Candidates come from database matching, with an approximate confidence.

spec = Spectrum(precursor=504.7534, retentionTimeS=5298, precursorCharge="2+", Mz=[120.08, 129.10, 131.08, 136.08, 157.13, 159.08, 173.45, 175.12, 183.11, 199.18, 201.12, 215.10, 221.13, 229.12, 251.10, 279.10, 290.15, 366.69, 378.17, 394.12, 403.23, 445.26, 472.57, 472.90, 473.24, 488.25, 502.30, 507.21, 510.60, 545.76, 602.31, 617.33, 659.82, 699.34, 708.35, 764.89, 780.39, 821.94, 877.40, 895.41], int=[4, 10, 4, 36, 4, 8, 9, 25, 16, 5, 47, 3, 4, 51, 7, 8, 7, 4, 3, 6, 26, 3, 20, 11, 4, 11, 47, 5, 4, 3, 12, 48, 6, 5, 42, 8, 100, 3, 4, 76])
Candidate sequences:
- IDYDVLDR [almost certain, 99%]
Modifications: none | Mass error: -0.1 ppm | Matched intensity: 72% | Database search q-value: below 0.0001 | Protein match: ATP-dependent sacrificial sulfur transferase LarE (larE, A0ABV1D7V4) | Location: 188-195 | Species: Enterocloster hominis | Observed mass: 1007.492 Da | Stretches of unproven order: none
Identified fragments:
y1	175.12
y2	290.15
y3	403.23
y4	502.30
y5	617.33
y6	780.39
y7	895.41
b2	229.12
b4	507.21
y7-H2O	877.40
a2	201.12
int(DV)	215.10
int(DY-CO)	251.10
int(DY)	279.10
int(YDV)	378.17
int(DYD)	394.12
Y immonium	136.08

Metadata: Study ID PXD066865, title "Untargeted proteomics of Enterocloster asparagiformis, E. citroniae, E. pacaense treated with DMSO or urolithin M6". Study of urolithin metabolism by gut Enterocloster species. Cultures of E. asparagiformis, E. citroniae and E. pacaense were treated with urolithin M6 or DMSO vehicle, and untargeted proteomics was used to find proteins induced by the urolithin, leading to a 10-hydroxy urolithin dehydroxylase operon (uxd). The sample: material: cell lysate; treatment: vehicle (DMSO); time: 4 h. Digestion: trypsin. The spectra were recorded on Orbitrap Fusion.